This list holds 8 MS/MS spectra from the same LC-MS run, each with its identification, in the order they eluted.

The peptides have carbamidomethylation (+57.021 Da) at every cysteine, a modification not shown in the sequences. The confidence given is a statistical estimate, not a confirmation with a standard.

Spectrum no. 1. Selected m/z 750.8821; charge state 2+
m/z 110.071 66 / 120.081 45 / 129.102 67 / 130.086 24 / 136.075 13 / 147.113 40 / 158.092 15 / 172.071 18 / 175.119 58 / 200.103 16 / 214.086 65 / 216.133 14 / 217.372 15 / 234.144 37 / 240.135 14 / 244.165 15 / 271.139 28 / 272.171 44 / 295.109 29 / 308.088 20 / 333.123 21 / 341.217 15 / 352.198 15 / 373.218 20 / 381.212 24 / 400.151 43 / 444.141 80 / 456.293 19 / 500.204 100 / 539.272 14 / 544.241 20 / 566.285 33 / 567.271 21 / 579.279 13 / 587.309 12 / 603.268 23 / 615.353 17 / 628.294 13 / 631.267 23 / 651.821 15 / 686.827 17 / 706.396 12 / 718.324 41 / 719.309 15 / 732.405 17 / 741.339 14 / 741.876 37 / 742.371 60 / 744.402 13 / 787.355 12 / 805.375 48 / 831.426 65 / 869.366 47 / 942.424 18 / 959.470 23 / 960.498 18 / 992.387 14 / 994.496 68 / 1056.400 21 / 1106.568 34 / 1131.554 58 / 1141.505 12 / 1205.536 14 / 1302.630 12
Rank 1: QAAVHYSEGVNVAR 0.99
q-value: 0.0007
Protein: Zinc finger CCCH-type-containing 7Bb (zc3h7bb, E7F4T4)
Peak assignments:
m/z 110.071 66 <imm H> / 120.081 45 <unknown> / 129.102 67 <unknown> / 130.086 24 <unknown> / 136.075 13 <imm Y> / 147.113 40 <unknown> / 158.092 15 <y1-NH3+> / 172.071 18 <unknown> / 175.119 58 <y1+> / 200.103 16 <b2+> / 214.086 65 <unknown> / 216.133 14 <unknown> / 217.372 15 <unknown> / 234.144 37 <unknown> / 240.135 14 <unknown> / 244.165 15 <unknown> / 271.139 28 <b3+> / 272.171 44 <unknown> / 295.109 29 <unknown> / 308.088 20 <unknown> / 333.123 21 <unknown> / 341.217 15 <unknown> / 352.198 15 <b4-H2O+> / 373.218 20 <unknown> / 381.212 24 <unknown> / 400.151 43 <unknown> / 444.141 80 <unknown> / 456.293 19 <unknown> / 500.204 100 <unknown> / 539.272 14 <unknown> / 544.241 20 <unknown> / 566.285 33 <y10++> / 567.271 21 <unknown> / 579.279 13 <unknown> / 587.309 12 <unknown> / 603.268 23 <unknown> / 615.353 17 <y6+> / 628.294 13 <unknown> / 631.267 23 <unknown> / 651.821 15 <unknown> / 686.827 17 <unknown> / 706.396 12 <unknown> / 718.324 41 <unknown> / 719.309 15 <unknown> / 732.405 17 <unknown> / 741.339 14 <unknown> / 741.876 37 <p-H2O++> / 742.371 60 <p-NH3++> / 744.402 13 <y7+> / 787.355 12 <unknown> / 805.375 48 <unknown> / 831.426 65 <y8+> / 869.366 47 <b8-NH3+> / 942.424 18 <unknown> / 959.470 23 <unknown> / 960.498 18 <unknown> / 992.387 14 <unknown> / 994.496 68 <y9+> / 1056.400 21 <unknown> / 1106.568 34 <unknown> / 1131.554 58 <y10+> / 1141.505 12 <unknown> / 1205.536 14 <unknown> / 1302.630 12 <unknown>

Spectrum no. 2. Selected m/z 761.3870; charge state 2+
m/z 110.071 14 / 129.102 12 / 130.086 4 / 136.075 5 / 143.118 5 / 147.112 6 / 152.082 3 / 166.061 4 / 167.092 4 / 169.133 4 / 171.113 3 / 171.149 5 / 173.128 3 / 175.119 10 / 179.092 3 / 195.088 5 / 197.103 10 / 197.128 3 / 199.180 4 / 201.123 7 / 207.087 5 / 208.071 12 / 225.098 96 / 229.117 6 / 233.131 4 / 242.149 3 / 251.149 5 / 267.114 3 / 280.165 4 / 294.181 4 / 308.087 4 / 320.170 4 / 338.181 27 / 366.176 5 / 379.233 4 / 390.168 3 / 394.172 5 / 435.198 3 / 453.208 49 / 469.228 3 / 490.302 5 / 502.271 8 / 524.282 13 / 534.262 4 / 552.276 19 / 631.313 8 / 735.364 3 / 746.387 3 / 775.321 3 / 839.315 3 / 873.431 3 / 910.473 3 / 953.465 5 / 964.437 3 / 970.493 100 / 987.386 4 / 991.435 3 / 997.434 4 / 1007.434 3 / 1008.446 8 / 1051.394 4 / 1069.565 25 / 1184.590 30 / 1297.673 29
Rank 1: SHLDVPLEENVNR 0.99
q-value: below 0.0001
Protein: Coiled-coil domain-containing protein 124 (ccdc124, Q6PHE8)
Peak assignments:
m/z 110.071 14 <imm H> / 129.102 12 <unknown> / 130.086 4 <unknown> / 136.075 5 <unknown> / 143.118 5 <unknown> / 147.112 6 <unknown> / 152.082 3 <unknown> / 166.061 4 <unknown> / 167.092 4 <unknown> / 169.133 4 <internal VP-CO> / 171.113 3 <unknown> / 171.149 5 <unknown> / 173.128 3 <unknown> / 175.119 10 <y1+> / 179.092 3 <unknown> / 195.088 5 <unknown> / 197.103 10 <a2+> / 197.128 3 <internal VP> / 199.180 4 <unknown> / 201.123 7 <internal LD-CO> / 207.087 5 <b2-H2O+> / 208.071 12 <unknown> / 225.098 96 <b2+> / 229.117 6 <internal LD> / 233.131 4 <unknown> / 242.149 3 <unknown> / 251.149 5 <internal HL> / 267.114 3 <unknown> / 280.165 4 <unknown> / 294.181 4 <unknown> / 308.087 4 <unknown> / 320.170 4 <b3-H2O+> / 338.181 27 <b3+> / 366.176 5 <internal HLD> / 379.233 4 <unknown> / 390.168 3 <unknown> / 394.172 5 <unknown> / 435.198 3 <b4-H2O+> / 453.208 49 <b4+> / 469.228 3 <internal PLEE> / 490.302 5 <unknown> / 502.271 8 <y4+> / 524.282 13 <a5+> / 534.262 4 <b5-H2O+> / 552.276 19 <b5+> / 631.313 8 <y5+> / 735.364 3 <unknown> / 746.387 3 <unknown> / 775.321 3 <unknown> / 839.315 3 <unknown> / 873.431 3 <unknown> / 910.473 3 <unknown> / 953.465 5 <y8-NH3+> / 964.437 3 <unknown> / 970.493 100 <y8+> / 987.386 4 <unknown> / 991.435 3 <unknown> / 997.434 4 <unknown> / 1007.434 3 <unknown> / 1008.446 8 <unknown> / 1051.394 4 <unknown> / 1069.565 25 <y9+> / 1184.590 30 <y10+> / 1297.673 29 <y11+>

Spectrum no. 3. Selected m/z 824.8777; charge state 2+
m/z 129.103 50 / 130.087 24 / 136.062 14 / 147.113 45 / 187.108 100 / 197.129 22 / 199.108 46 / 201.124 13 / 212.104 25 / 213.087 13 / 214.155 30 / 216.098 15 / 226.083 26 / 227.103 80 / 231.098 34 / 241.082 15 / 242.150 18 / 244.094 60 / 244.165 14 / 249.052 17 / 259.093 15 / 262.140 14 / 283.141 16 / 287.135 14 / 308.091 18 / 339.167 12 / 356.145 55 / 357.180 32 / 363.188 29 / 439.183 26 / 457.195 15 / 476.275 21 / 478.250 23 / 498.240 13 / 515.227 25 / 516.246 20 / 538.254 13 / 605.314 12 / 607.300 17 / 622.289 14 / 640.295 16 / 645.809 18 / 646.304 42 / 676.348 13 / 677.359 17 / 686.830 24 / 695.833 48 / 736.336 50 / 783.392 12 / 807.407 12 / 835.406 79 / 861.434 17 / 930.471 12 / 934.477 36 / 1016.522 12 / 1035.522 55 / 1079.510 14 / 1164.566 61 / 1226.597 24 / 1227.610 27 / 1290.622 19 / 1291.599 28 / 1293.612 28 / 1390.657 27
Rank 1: EEPEETVVEETTEK 0.99
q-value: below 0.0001
Protein: Nucleolar protein 58 (nop58, Q6P6X6)
Peak assignments:
m/z 129.103 50 <y1-H2O+> / 130.087 24 <y1-NH3+> / 136.062 14 <unknown> / 147.113 45 <y1+> / 187.108 100 <unknown> / 197.129 22 <unknown> / 199.108 46 <unknown> / 201.124 13 <unknown> / 212.104 25 <unknown> / 213.087 13 <unknown> / 214.155 30 <unknown> / 216.098 15 <unknown> / 226.083 26 <unknown> / 227.103 80 <unknown> / 231.098 34 <a2+> / 241.082 15 <b2-H2O+> / 242.150 18 <unknown> / 244.094 60 <unknown> / 244.165 14 <unknown> / 249.052 17 <unknown> / 259.093 15 <b2+> / 262.140 14 <unknown> / 283.141 16 <unknown> / 287.135 14 <unknown> / 308.091 18 <unknown> / 339.167 12 <unknown> / 356.145 55 <b3+> / 357.180 32 <unknown> / 363.188 29 <unknown> / 439.183 26 <unknown> / 457.195 15 <internal PEET> / 476.275 21 <unknown> / 478.250 23 <y4+> / 498.240 13 <unknown> / 515.227 25 <unknown> / 516.246 20 <unknown> / 538.254 13 <unknown> / 605.314 12 <unknown> / 607.300 17 <y5+> / 622.289 14 <unknown> / 640.295 16 <unknown> / 645.809 18 <unknown> / 646.304 42 <unknown> / 676.348 13 <unknown> / 677.359 17 <unknown> / 686.830 24 <y12-H2O++> / 695.833 48 <y12++> / 736.336 50 <y6+> / 783.392 12 <unknown> / 807.407 12 <unknown> / 835.406 79 <y7+> / 861.434 17 <unknown> / 930.471 12 <unknown> / 934.477 36 <y8+> / 1016.522 12 <unknown> / 1035.522 55 <y9+> / 1079.510 14 <unknown> / 1164.566 61 <y10+> / 1226.597 24 <unknown> / 1227.610 27 <unknown> / 1290.622 19 <unknown> / 1291.599 28 <unknown> / 1293.612 28 <y11+> / 1390.657 27 <y12+>
Likely interfering peptide: QDLPNAM(ox)NAAEITDK [z=2] - b2+ at 244.09; y2+ at 262.14; b3+ at 357.18; y3+ at 363.19; y4+ at 476.28; y5+ at 605.31; y6+ at 676.35; y8+ at 861.43; y10+ at 1079.51

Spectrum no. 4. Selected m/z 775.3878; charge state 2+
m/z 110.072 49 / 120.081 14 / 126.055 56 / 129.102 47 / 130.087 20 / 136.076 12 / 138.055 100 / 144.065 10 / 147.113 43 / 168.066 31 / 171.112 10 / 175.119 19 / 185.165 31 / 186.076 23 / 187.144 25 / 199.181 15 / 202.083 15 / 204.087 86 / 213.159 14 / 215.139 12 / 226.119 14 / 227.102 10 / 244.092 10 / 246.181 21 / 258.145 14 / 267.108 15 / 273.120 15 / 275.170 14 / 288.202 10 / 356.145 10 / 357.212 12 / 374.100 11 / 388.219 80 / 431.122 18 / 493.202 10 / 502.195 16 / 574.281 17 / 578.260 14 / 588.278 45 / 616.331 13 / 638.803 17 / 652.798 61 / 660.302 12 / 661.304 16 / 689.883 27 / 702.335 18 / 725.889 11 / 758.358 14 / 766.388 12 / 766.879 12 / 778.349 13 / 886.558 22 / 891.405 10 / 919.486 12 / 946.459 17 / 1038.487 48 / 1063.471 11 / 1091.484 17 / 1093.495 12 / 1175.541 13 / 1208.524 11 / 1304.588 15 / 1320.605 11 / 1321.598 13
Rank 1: TLEDRFFEHEVK 0.90
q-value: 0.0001
Protein: V-type proton ATPase subunit d 1 (atp6v0d1, Q6PGV1)
Peak assignments:
m/z 110.072 49 <imm H> / 120.081 14 <imm F> / 126.055 56 <unknown> / 129.102 47 <y1-H2O+> / 130.087 20 <y1-NH3+> / 136.076 12 <unknown> / 138.055 100 <unknown> / 144.065 10 <unknown> / 147.113 43 <y1+> / 168.066 31 <unknown> / 171.112 10 <unknown> / 175.119 19 <unknown> / 185.165 31 <unknown> / 186.076 23 <unknown> / 187.144 25 <a2+> / 199.181 15 <unknown> / 202.083 15 <unknown> / 204.087 86 <unknown> / 213.159 14 <unknown> / 215.139 12 <b2+> / 226.119 14 <unknown> / 227.102 10 <unknown> / 244.092 10 <unknown> / 246.181 21 <y2+> / 258.145 14 <unknown> / 267.108 15 <unknown> / 273.120 15 <unknown> / 275.170 14 <unknown> / 288.202 10 <unknown> / 356.145 10 <unknown> / 357.212 12 <y3-H2O+> / 374.100 11 <unknown> / 388.219 80 <unknown> / 431.122 18 <unknown> / 493.202 10 <unknown> / 502.195 16 <unknown> / 574.281 17 <unknown> / 578.260 14 <unknown> / 588.278 45 <b9++> / 616.331 13 <unknown> / 638.803 17 <unknown> / 652.798 61 <b10++> / 660.302 12 <unknown> / 661.304 16 <unknown> / 689.883 27 <unknown> / 702.335 18 <b11++> / 725.889 11 <unknown> / 758.358 14 <unknown> / 766.388 12 <p-H2O++> / 766.879 12 <p-NH3++> / 778.349 13 <unknown> / 886.558 22 <unknown> / 891.405 10 <unknown> / 919.486 12 <unknown> / 946.459 17 <unknown> / 1038.487 48 <b8+> / 1063.471 11 <unknown> / 1091.484 17 <unknown> / 1093.495 12 <unknown> / 1175.541 13 <b9+> / 1208.524 11 <unknown> / 1304.588 15 <b10+> / 1320.605 11 <unknown> / 1321.598 13 <unknown>

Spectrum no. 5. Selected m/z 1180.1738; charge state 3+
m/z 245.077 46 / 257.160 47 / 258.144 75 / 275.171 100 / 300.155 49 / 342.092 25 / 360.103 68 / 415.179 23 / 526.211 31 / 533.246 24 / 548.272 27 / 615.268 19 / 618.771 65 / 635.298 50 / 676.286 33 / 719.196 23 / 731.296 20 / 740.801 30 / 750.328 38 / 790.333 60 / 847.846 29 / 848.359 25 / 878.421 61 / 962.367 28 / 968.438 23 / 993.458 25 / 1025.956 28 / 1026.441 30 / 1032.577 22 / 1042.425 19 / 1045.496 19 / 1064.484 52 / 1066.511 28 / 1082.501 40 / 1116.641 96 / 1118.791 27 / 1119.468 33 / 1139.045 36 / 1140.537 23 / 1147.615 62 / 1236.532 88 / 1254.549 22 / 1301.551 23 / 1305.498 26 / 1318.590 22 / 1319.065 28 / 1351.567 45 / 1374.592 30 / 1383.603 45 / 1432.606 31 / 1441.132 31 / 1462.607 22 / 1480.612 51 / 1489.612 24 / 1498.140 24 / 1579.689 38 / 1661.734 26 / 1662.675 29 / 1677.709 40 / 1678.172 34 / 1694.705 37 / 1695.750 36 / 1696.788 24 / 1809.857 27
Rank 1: ALDDEDDEEDDIIDKIDVEDGDADKDSSADQK 0.90
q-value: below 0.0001
Protein: Heterogeneous nuclear ribonucleoprotein U (hnrnpub, Q5RHQ7)
Peak assignments:
m/z 245.077 46 <internal DE> / 257.160 47 <y2-H2O+> / 258.144 75 <y2-NH3+> / 275.171 100 <y2+> / 300.155 49 <b3+> / 342.092 25 <internal DDE-H2O> / 360.103 68 <internal DDE> / 415.179 23 <b4+> / 526.211 31 <b5-H2O+> / 533.246 24 <unknown> / 548.272 27 <y5+> / 615.268 19 <unknown> / 618.771 65 <y12++> / 635.298 50 <y6+> / 676.286 33 <y13++> / 719.196 23 <unknown> / 731.296 20 <unknown> / 740.801 30 <y14++> / 750.328 38 <y7+> / 790.333 60 <y15++> / 847.846 29 <y16++> / 848.359 25 <unknown> / 878.421 61 <y8+> / 962.367 28 <unknown> / 968.438 23 <y18++> / 993.458 25 <y9+> / 1025.956 28 <y19++> / 1026.441 30 <unknown> / 1032.577 22 <unknown> / 1042.425 19 <unknown> / 1045.496 19 <unknown> / 1064.484 52 <y10+> / 1066.511 28 <unknown> / 1082.501 40 <y20++> / 1116.641 96 <unknown> / 1118.791 27 <y30+++> / 1119.468 33 <unknown> / 1139.045 36 <y21++> / 1140.537 23 <unknown> / 1147.615 62 <unknown> / 1236.532 88 <y12+> / 1254.549 22 <unknown> / 1301.551 23 <unknown> / 1305.498 26 <unknown> / 1318.590 22 <y24++> / 1319.065 28 <unknown> / 1351.567 45 <y13+> / 1374.592 30 <y25-NH3++> / 1383.603 45 <unknown> / 1432.606 31 <unknown> / 1441.132 31 <unknown> / 1462.607 22 <y14-H2O+> / 1480.612 51 <y14+> / 1489.612 24 <y27-NH3++> / 1498.140 24 <y27++> / 1579.689 38 <y15+> / 1661.734 26 <unknown> / 1662.675 29 <unknown> / 1677.709 40 <y30++> / 1678.172 34 <unknown> / 1694.705 37 <y16+> / 1695.750 36 <unknown> / 1696.788 24 <unknown> / 1809.857 27 <unknown>

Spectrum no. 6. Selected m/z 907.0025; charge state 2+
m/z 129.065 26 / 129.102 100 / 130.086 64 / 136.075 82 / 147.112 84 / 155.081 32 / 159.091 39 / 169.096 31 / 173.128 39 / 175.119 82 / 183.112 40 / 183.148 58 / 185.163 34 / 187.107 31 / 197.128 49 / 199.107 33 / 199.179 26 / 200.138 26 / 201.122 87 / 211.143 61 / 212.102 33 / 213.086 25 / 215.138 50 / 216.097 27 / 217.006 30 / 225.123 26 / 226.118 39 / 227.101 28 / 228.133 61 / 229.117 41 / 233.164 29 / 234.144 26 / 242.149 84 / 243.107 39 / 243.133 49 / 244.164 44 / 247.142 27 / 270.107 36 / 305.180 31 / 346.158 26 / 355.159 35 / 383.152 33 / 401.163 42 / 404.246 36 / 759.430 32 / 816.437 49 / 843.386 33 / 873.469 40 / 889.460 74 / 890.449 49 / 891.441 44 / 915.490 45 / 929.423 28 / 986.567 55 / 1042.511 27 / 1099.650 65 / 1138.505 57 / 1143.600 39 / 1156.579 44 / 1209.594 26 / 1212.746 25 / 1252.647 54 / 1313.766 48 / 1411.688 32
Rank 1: EVGDVTILINNAGIVTGK 0.90
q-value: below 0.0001
Protein: Epidermal retinol dehydrogenase 2 (sdr16c5b, Q7SZ49)
Peak assignments:
m/z 129.065 26 <unknown> / 129.102 100 <y1-H2O+> / 130.086 64 <y1-NH3+> / 136.075 82 <unknown> / 147.112 84 <y1+> / 155.081 32 <unknown> / 159.091 39 <unknown> / 169.096 31 <unknown> / 173.128 39 <unknown> / 175.119 82 <unknown> / 183.112 40 <unknown> / 183.148 58 <unknown> / 185.163 34 <unknown> / 187.107 31 <y2-NH3+> / 197.128 49 <unknown> / 199.107 33 <unknown> / 199.179 26 <unknown> / 200.138 26 <unknown> / 201.122 87 <a2+> / 211.143 61 <unknown> / 212.102 33 <unknown> / 213.086 25 <unknown> / 215.138 50 <unknown> / 216.097 27 <unknown> / 217.006 30 <unknown> / 225.123 26 <unknown> / 226.118 39 <unknown> / 227.101 28 <unknown> / 228.133 61 <unknown> / 229.117 41 <b2+> / 233.164 29 <unknown> / 234.144 26 <unknown> / 242.149 84 <internal AGI> / 243.107 39 <internal NAG> / 243.133 49 <unknown> / 244.164 44 <unknown> / 247.142 27 <unknown> / 270.107 36 <unknown> / 305.180 31 <y3+> / 346.158 26 <unknown> / 355.159 35 <unknown> / 383.152 33 <b4-H2O+> / 401.163 42 <b4+> / 404.246 36 <y4+> / 759.430 32 <y8+> / 816.437 49 <unknown> / 843.386 33 <unknown> / 873.469 40 <y9+> / 889.460 74 <unknown> / 890.449 49 <unknown> / 891.441 44 <unknown> / 915.490 45 <unknown> / 929.423 28 <unknown> / 986.567 55 <y10+> / 1042.511 27 <unknown> / 1099.650 65 <y11+> / 1138.505 57 <unknown> / 1143.600 39 <unknown> / 1156.579 44 <unknown> / 1209.594 26 <unknown> / 1212.746 25 <unknown> / 1252.647 54 <unknown> / 1313.766 48 <y13+> / 1411.688 32 <unknown>

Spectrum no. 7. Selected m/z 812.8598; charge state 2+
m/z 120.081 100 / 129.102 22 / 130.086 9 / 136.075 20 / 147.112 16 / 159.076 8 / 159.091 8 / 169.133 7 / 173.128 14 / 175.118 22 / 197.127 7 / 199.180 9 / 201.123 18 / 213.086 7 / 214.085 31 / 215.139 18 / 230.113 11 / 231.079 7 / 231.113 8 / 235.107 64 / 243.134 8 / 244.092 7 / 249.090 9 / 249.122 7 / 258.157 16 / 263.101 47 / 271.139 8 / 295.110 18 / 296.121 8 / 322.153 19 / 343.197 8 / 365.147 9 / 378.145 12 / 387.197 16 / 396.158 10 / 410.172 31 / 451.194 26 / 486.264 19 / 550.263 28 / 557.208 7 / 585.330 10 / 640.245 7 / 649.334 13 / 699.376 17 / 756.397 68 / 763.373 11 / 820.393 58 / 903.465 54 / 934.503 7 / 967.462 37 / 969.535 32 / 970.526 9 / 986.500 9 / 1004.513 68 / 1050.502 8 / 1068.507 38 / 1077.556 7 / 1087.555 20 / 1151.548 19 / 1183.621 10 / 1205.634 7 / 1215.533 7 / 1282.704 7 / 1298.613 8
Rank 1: DFFM(ox)TFGNVVEM(ox)R 0.99
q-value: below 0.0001
Protein: Uncharacterized protein isoform X1 (g3bp2b, A0AC58IJB4)
Peak assignments:
m/z 120.081 100 <imm F> / 129.102 22 <unknown> / 130.086 9 <unknown> / 136.075 20 <unknown> / 147.112 16 <unknown> / 159.076 8 <unknown> / 159.091 8 <unknown> / 169.133 7 <unknown> / 173.128 14 <unknown> / 175.118 22 <y1+> / 197.127 7 <unknown> / 199.180 9 <unknown> / 201.123 18 <unknown> / 213.086 7 <unknown> / 214.085 31 <unknown> / 215.139 18 <unknown> / 230.113 11 <unknown> / 231.079 7 <internal M(ox)T-H2O> / 231.113 8 <internal TF-H2O> / 235.107 64 <a2+> / 243.134 8 <unknown> / 244.092 7 <unknown> / 249.090 9 <internal M(ox)T> / 249.122 7 <internal TF> / 258.157 16 <y2-CH4SO+> / 263.101 47 <b2+> / 271.139 8 <internal GNV> / 295.110 18 <internal FM(ox)> / 296.121 8 <unknown> / 322.153 19 <y2+> / 343.197 8 <unknown> / 365.147 9 <unknown> / 378.145 12 <internal FM(ox)T-H2O> / 387.197 16 <y3-CH4SO+> / 396.158 10 <internal FM(ox)T> / 410.172 31 <b3+> / 451.194 26 <y3+> / 486.264 19 <y4-CH4SO+> / 550.263 28 <y4+> / 557.208 7 <b4+> / 585.330 10 <y5-CH4SO+> / 640.245 7 <b5-H2O+> / 649.334 13 <y5+> / 699.376 17 <y6-CH4SO+> / 756.397 68 <y7-CH4SO+> / 763.373 11 <y6+> / 820.393 58 <y7+> / 903.465 54 <y8-CH4SO+> / 934.503 7 <unknown> / 967.462 37 <y8+> / 969.535 32 <unknown> / 970.526 9 <unknown> / 986.500 9 <unknown> / 1004.513 68 <y9-CH4SO+> / 1050.502 8 <y9-H2O+> / 1068.507 38 <y9+> / 1077.556 7 <unknown> / 1087.555 20 <unknown> / 1151.548 19 <y10-CH4SO+> / 1183.621 10 <unknown> / 1205.634 7 <unknown> / 1215.533 7 <y10+> / 1282.704 7 <unknown> / 1298.613 8 <y11-CH4SO+>

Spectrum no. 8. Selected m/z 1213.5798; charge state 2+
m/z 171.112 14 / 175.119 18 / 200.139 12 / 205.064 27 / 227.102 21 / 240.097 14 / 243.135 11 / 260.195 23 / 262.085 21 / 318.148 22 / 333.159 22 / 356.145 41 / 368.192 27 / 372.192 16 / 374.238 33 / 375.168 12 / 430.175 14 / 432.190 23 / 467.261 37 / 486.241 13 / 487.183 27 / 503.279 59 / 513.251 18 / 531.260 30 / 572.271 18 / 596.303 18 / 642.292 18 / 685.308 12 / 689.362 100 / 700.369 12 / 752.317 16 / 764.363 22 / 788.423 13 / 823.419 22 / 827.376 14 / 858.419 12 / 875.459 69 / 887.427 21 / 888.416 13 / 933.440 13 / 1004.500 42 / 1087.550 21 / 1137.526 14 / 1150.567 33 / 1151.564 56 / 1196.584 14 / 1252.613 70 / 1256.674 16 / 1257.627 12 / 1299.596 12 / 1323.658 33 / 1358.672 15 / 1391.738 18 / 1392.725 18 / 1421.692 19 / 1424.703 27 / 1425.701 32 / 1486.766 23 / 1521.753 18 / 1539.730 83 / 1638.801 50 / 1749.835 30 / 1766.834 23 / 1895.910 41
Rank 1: GLM(ox)GGVEQVDTATFESVWENIK 0.99
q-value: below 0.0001
Protein: Glucosidase 2 subunit beta (prkcsh, A0A8M2BBI5)
Peak assignments:
m/z 171.112 14 <b2+> / 175.119 18 <unknown> / 200.139 12 <unknown> / 205.064 27 <internal M(ox)G> / 227.102 21 <unknown> / 240.097 14 <unknown> / 243.135 11 <unknown> / 260.195 23 <y2+> / 262.085 21 <internal M(ox)GG> / 318.148 22 <b3+> / 333.159 22 <unknown> / 356.145 41 <unknown> / 368.192 27 <b5-CH4SO+> / 372.192 16 <unknown> / 374.238 33 <y3+> / 375.168 12 <b4+> / 430.175 14 <unknown> / 432.190 23 <b5+> / 467.261 37 <b6-CH4SO+> / 486.241 13 <unknown> / 487.183 27 <unknown> / 503.279 59 <y4+> / 513.251 18 <b6-H2O+> / 531.260 30 <b6+> / 572.271 18 <unknown> / 596.303 18 <b7-CH4SO+> / 642.292 18 <b7-H2O+> / 685.308 12 <unknown> / 689.362 100 <y5+> / 700.369 12 <unknown> / 752.317 16 <unknown> / 764.363 22 <unknown> / 788.423 13 <y6+> / 823.419 22 <unknown> / 827.376 14 <unknown> / 858.419 12 <y7-NH3+> / 875.459 69 <y7+> / 887.427 21 <b9+> / 888.416 13 <unknown> / 933.440 13 <unknown> / 1004.500 42 <y8+> / 1087.550 21 <unknown> / 1137.526 14 <unknown> / 1150.567 33 <unknown> / 1151.564 56 <y9+> / 1196.584 14 <unknown> / 1252.613 70 <y10+> / 1256.674 16 <unknown> / 1257.627 12 <unknown> / 1299.596 12 <unknown> / 1323.658 33 <y11+> / 1358.672 15 <unknown> / 1391.738 18 <unknown> / 1392.725 18 <unknown> / 1421.692 19 <unknown> / 1424.703 27 <y12+> / 1425.701 32 <y12+ 13C> / 1486.766 23 <unknown> / 1521.753 18 <unknown> / 1539.730 83 <y13+> / 1638.801 50 <y14+> / 1749.835 30 <y15-NH3+> / 1766.834 23 <y15+> / 1895.910 41 <y16+>

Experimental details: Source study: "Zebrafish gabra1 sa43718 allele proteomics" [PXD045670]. Origin (species): Danio rerio. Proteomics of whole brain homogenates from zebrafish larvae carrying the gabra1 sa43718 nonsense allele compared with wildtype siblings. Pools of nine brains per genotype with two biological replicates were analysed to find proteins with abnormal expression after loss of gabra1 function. TCA precipitation, PreOmics iST tryptic digestion, C18 nanoLC (180 min gradient), Q Exactive Plus DDA top10 positive mode, label-free spectral counts. Conditions of this sample: material: whole brain homogenate. Protease: trypsin.